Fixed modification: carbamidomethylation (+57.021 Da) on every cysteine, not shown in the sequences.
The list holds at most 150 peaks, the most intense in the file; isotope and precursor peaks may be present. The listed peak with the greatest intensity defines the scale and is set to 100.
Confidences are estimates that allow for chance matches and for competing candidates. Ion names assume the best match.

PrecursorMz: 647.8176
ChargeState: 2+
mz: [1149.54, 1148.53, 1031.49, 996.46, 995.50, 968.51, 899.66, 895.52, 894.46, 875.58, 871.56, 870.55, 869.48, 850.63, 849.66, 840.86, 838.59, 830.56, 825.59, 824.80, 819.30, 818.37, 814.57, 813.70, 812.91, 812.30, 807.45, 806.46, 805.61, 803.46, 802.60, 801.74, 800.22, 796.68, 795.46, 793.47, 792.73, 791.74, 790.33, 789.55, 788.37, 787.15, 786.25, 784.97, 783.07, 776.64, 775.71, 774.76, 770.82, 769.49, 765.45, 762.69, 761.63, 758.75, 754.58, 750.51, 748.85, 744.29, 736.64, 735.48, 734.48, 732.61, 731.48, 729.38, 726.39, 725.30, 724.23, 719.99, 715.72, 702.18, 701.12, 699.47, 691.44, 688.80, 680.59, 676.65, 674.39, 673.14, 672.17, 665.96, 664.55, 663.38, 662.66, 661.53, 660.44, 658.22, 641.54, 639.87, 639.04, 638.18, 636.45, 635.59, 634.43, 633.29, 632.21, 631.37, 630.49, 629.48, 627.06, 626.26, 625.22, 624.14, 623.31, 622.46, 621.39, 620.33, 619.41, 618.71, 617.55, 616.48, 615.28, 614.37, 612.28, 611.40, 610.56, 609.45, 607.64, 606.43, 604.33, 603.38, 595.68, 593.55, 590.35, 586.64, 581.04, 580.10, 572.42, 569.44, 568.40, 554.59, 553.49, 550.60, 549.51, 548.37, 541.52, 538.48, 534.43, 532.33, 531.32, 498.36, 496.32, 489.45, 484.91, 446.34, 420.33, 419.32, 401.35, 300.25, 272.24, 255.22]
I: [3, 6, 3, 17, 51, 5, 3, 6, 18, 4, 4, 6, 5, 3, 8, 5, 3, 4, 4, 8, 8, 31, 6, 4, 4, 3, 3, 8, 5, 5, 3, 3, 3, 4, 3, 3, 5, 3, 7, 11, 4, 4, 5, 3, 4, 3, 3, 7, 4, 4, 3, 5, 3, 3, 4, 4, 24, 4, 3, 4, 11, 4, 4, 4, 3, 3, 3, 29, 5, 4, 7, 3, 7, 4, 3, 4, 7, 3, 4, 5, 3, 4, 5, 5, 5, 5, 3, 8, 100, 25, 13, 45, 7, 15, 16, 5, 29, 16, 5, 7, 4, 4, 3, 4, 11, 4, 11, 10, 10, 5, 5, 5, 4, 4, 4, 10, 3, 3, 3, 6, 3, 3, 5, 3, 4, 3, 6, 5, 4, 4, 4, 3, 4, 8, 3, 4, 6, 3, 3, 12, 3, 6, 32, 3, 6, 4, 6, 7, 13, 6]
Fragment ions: p-H2O++ = 639.04; y8 = 995.50; y5 = 635.59; y7 = 894.46; y8 isotope = 996.46; a2 = 272.24; y5 isotope = 636.45; y8++ = 498.36; y6 = 734.48; y4 = 548.37; b2 = 300.25; y7 isotope = 895.52; b9 = 1148.53; b3 = 401.35; y3 = 420.33; b5 = 660.44; y6 isotope = 735.48; b9 isotope = 1149.54
Top candidate: WLTCVSQCLK - secure, 99%
Molecular formula: C56H91N15O16S2; Calculated mass: 1293.6210 Da; Precursor mass error: -0.2 ppm; Explained intensity: 29%; Backbone bonds with an ion: 7 of 9; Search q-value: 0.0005; Neutral mass: 1293.621 Da

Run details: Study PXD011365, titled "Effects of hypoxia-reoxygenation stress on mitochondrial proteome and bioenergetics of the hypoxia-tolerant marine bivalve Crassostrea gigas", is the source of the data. Sample organism: Magallana gigas. Experimental condition: material: gill mitochondria; extract: phosphoprotein-enriched mitochondrial proteins. enzyme=trypsin. Fragment tolerance: 0.5 m/z.